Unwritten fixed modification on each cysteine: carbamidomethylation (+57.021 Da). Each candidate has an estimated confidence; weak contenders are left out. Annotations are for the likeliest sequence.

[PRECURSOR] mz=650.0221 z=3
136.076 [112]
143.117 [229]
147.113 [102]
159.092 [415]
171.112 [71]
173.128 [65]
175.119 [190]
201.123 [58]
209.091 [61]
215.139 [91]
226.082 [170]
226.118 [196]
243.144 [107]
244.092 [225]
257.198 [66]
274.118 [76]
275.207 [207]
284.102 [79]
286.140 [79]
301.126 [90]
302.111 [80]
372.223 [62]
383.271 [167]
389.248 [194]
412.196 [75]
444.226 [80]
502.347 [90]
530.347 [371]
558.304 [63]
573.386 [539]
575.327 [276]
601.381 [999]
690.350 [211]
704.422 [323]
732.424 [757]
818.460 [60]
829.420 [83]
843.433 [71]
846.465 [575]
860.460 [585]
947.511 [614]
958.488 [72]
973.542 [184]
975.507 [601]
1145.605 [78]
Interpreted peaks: 147.113 (y1 +K), 275.207 (y2 +K), 389.248 (y3 +N), 575.327 (y4 +W), 690.350 (y5 +D), 860.460 (y7 +GL), 973.542 (y8 +L), 383.271 (b3 +RIL), 530.347 (b4 +F), 601.381 (b5 +A), 732.424 (b6 +M), 846.465 (b7 +N), 975.507 (b8 +E), 1145.605 (b10 +LG), 257.198 (y2-H2O), 372.223 (y3-NH3), 558.304 (y4-NH3), 843.433 (y7-NH3), 958.488 (b8-NH3), 502.347 (a4), 573.386 (a5), 704.422 (a6), 947.511 (a8), 143.117 (internal LG-CO), 171.112 (internal LG), 226.082 (internal NE-H2O), 243.144 (internal NK), 244.092 (internal NE), 274.118 (internal DW-CO), 286.140 (internal GLD), 302.111 (internal DW), 159.092 (W immonium)
Plausible peptides:
- RILFAMNELGLDWNKK | high
PTMs: none; Elemental formula: C89H142N24O23S; Error: +2.3 ppm; Matched intensity: 87%; Bonds covered: 13 of 15; Residues whose order the peaks leave open: R1-L3

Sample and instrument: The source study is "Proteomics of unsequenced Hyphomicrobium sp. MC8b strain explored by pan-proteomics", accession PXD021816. The material is from Hyphomicrobium sp. MC8b. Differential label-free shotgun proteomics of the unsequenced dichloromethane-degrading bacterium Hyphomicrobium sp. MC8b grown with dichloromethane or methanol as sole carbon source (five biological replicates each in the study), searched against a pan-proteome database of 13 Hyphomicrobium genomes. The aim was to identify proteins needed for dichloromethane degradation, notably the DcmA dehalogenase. Conditions of this sample: strain: MC8b; material: cells; medium: mineral minimal medium; time: exponential phase; genome: PRJEB40967. Cleaved with trypsin. Data were collected on Q Exactive HF.